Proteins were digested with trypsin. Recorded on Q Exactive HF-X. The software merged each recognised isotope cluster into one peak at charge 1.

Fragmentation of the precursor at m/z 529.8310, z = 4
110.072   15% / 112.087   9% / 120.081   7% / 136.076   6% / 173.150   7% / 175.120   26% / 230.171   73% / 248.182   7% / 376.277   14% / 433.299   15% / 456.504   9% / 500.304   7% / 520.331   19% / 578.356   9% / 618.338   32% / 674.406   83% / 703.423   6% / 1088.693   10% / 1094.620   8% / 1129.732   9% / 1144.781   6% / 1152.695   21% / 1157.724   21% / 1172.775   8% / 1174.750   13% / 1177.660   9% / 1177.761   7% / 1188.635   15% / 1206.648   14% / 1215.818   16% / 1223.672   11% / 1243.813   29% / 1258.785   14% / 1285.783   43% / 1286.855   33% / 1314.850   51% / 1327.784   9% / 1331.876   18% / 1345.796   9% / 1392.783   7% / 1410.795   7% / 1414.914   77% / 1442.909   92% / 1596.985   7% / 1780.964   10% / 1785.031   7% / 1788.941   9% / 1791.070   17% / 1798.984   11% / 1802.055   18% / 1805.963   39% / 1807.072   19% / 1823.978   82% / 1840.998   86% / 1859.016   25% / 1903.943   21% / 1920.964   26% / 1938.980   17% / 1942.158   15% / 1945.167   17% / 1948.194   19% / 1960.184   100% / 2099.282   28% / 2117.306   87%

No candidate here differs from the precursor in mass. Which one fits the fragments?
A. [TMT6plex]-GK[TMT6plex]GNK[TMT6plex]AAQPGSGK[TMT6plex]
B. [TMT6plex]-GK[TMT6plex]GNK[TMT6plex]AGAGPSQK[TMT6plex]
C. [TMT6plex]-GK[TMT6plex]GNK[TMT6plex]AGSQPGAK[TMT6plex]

A, which is [TMT6plex]-GK[TMT6plex]GNK[TMT6plex]AAQPGSGK[TMT6plex]. Matched b and y ions stand at 9 for A, 3 for B and 3 for C.

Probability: 0.99
Peak annotations:
* 230.171 = tag ion
* 376.277 = y1
* 433.299 = y2
* 520.331 = y3
* 674.406 = y5
* 1144.781 = a5
* 1172.775 = b5
* 1215.818 = a6
* 1243.813 = b6
* 1286.855 = a7
* 1314.850 = b7
* 1414.914 = a8
* 1442.909 = b8
* 1596.985 = b10